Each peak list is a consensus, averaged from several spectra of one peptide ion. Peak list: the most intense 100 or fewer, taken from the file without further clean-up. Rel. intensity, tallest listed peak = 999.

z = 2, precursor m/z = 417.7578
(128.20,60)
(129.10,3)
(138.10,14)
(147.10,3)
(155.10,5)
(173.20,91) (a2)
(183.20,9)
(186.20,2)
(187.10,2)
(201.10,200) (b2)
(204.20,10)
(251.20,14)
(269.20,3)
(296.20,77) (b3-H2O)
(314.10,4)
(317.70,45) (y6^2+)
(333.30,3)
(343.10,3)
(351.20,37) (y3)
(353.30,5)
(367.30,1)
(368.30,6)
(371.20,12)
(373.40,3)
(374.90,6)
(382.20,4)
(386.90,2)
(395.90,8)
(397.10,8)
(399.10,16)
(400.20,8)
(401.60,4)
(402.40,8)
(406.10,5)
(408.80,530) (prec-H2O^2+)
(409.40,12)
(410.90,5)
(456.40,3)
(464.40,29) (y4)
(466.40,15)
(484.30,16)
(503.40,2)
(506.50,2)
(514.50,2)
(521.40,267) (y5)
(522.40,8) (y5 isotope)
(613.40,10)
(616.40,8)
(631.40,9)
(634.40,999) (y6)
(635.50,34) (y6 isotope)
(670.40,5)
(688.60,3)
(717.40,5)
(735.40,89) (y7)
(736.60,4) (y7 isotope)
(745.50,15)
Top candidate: VTIGLFGK
Match probability: 99%
Calculated mass: 833.5011 Da
Share of listed intensity explained: 88%
Protein match: Peptidyl-prolyl cis-trans isomerase B (cyp4, O94273)
Order taken from the database: F6-K8

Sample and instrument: Derived from Schizosaccharomyces pombe. Fragmentation by CID. Fragment tolerance: 0.5 m/z.